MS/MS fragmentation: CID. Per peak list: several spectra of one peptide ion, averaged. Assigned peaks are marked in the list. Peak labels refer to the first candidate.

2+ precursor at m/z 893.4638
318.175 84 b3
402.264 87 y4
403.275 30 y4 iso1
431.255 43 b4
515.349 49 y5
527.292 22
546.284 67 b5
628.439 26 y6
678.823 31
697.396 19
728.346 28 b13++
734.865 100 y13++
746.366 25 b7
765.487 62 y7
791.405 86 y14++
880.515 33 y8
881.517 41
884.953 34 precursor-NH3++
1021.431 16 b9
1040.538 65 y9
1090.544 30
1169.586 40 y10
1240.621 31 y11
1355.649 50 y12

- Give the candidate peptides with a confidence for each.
  GFLLDAEC[Carbamidomethyl]DHLIALAK [0.99]

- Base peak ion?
  m/z 734.865 is due to y13++, that is, the last 13 residues (LDAECDHLIALAK), charge 2+.

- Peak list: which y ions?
  y4, y5, y6, y7, y8, y9, y10, y11, y12, y13 and y14.

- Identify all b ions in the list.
  b3, b4, b5, b7, b9 and b13.